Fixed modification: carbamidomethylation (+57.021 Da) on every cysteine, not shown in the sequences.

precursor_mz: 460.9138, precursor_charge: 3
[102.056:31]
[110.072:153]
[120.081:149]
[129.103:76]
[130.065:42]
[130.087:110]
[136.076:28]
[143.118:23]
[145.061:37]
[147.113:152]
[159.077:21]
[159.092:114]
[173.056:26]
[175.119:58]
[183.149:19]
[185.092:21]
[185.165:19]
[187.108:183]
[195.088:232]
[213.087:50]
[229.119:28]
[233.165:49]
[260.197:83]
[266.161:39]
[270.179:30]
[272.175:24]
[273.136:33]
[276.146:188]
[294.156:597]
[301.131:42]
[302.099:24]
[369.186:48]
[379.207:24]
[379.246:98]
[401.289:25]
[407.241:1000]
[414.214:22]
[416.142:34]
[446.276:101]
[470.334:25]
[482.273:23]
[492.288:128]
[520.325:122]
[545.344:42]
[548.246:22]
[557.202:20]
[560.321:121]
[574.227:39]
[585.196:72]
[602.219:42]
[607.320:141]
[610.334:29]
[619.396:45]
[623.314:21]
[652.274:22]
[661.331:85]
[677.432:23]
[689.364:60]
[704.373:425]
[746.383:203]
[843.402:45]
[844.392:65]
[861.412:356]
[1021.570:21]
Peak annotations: 407.241: b(4), 294.156: b(3), 861.412: y(7), 195.088: b(2), 746.383: y(6), 276.146: b(3)-H2O, 110.072: imm(H), 147.113: y(1), 520.325: b(5), 560.321: y(4), 159.092: imm(W), 130.087: y(1)-NH3, 446.276: y(3), 379.246: a(4), 260.197: y(2), 129.103: y(1)-H2O, 844.392: y(7)-NH3, 689.364: y(5), 843.402: y(7)-H2O, 301.131: internal NW, 266.161: a(3), 145.061: internal N(deam)G-CO, 416.142: internal N(deam)GEN, 273.136: internal NW-CO, 102.056: imm(E), 270.179: internal GVL, 229.119: internal LN(deam), 173.056: internal N(deam)G, 302.099: internal N(deam)GE, 414.214: internal NWL
Call: HGVLLN(deam)GENWLK (confidence 0.99)
Modified residues: deamidation on N6
Chemical formula: C63H97N17O18
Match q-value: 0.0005
Neutral mass: 1379.720 Da

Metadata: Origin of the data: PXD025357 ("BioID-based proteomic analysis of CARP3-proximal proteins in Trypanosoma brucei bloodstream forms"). Sampled organism(s): Trypanosoma brucei. Conditions of this sample: material: cells; time: bloodstream form. Protease for the digest: trypsin. Instrument: Q Exactive. Multiply charged fragments may be listed at their singly charged m/z, since the data were charge-deconvoluted.